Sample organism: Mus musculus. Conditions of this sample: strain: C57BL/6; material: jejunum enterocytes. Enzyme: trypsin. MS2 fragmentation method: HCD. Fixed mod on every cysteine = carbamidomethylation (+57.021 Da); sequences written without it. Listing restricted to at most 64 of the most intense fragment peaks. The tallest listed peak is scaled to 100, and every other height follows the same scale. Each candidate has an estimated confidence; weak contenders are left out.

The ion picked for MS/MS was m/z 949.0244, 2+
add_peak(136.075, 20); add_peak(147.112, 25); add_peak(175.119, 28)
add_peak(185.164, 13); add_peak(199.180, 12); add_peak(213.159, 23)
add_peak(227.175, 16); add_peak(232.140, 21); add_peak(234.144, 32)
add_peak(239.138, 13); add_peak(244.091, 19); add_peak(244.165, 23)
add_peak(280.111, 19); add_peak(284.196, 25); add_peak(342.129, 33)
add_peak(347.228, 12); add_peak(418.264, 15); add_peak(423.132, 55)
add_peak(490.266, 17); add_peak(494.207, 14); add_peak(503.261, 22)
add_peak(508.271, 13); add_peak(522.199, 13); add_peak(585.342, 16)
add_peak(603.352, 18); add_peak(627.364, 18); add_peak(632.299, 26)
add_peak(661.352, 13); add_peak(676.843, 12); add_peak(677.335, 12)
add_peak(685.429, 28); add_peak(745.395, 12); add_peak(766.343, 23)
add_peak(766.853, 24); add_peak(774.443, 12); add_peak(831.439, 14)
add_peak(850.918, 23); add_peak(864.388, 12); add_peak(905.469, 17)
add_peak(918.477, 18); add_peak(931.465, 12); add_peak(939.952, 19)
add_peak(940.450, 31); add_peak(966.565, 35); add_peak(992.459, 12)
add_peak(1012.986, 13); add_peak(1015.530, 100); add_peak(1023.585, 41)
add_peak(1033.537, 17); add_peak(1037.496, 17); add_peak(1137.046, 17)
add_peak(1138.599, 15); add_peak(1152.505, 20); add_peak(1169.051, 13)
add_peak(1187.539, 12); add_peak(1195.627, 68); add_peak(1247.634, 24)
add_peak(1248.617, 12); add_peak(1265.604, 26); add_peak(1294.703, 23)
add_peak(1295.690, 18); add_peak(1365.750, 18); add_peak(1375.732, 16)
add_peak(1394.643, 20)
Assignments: y1 +K = 147.112; y6 = 685.429; y9 +PPS = 966.565; y10 +G = 1023.585; y11 +D = 1138.599; y12 +G = 1195.627; y13 +V = 1294.703; y14 +A = 1365.750; b2 +VL = 213.159; b3 +A = 284.196; b6 +FTA = 603.352; b6-H2O = 585.342; a2 = 185.164
Suggested sequence: VLAFTAVGDGPPSPTIQVK
Assignment confidence: 99%
PTMs: none; Theoretical neutral mass: 1896.0357 Da; Precursor mass error: -0.7 ppm; Bonds covered: 10 of 18; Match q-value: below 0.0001; Protein: Receptor-type tyrosine-protein phosphatase F (Ptprf, A2A8L5); Protein positions: 488-506; Organism: Mus musculus; Order not fixed by the main ion series: V1-L2, F4-T5, P11-S13, P14-V18